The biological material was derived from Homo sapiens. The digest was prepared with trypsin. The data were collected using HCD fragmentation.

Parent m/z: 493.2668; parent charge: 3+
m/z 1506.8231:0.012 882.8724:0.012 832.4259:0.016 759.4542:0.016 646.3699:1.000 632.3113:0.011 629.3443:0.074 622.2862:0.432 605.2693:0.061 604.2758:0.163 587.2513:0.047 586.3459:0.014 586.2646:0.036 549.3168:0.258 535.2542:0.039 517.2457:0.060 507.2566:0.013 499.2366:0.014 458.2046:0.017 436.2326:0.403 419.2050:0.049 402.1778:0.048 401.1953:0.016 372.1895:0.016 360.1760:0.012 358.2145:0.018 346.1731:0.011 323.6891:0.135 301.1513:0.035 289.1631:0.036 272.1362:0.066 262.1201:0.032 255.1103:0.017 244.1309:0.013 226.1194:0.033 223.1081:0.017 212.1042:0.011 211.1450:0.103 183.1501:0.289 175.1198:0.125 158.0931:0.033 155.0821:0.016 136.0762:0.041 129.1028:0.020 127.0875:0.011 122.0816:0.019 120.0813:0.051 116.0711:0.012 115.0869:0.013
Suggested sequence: DKSYAGPLPIFNR, probability 98%
Elemental formula: C68H104N18O19 | Calculated mass: 1476.7725 Da | Stretches of unproven order: D1-K2, S3-G6
Interpreted peaks: 175.12 y(1) +R; 289.16 y(2) +N; 436.23 y(3) +F; 549.32 y(4) +I; 646.37 y(5) +P; 323.69 y(5)^2; 759.45 y(6) +L; 244.13 b(2) +DK; 622.29 b(6); 360.18 b(7)^2 +P; 832.43 b(8) +L; 158.09 y(1)-NH3; 272.14 y(2)-NH3; 419.21 y(3)-NH3; 629.34 y(5)-NH3; 226.12 b(2)-H2O; 604.28 b(6)-H2O; 127.09 internal-GP-CO; 155.08 internal-GP; 183.15 internal-PL-CO; 211.15 internal-PL; 262.12 internal-FN; 358.21 internal-PIF; 120.08 F immonium; 136.08 Y immonium